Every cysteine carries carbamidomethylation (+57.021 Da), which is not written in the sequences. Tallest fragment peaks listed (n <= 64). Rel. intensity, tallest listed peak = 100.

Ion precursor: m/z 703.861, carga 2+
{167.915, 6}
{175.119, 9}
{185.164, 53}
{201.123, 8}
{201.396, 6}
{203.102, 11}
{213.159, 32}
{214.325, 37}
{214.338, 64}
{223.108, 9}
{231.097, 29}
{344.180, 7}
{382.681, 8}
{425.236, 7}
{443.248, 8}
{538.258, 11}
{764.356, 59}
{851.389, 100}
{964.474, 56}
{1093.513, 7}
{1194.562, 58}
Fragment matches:
175.119 → y1
538.258 → y4
764.356 → y6
382.681 → y6++
851.389 → y7
964.474 → y8
1093.513 → y9
1194.562 → y10
213.159 → b2
443.248 → b4
425.236 → b4-H2O
185.164 → a2
201.123 → int(VT)
203.102 → int(TE-CO)
231.097 → int(TE)
344.180 → int(TEI)
ID: LVTEISPEYAER (very high, 99%)
Modified residues: none | Formula: C62H99N15O22 | Observed mass: 1405.707 Da

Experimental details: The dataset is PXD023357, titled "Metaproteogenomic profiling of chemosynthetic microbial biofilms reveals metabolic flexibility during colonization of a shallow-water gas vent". The sample: organism: microbial mat metagenome (Epsilon- and Gammaproteobacteria); material: filamentous microbial biofilm; setting: shallow-water marine gas vent, about 3 m depth; extract: total protein, Laemmli buffer and urea, in-gel trypsin digest; method: label-free nanoLC-MS/MS, C18, Q Exactive HF, data-dependent acquisition. For digestion, trypsin was used.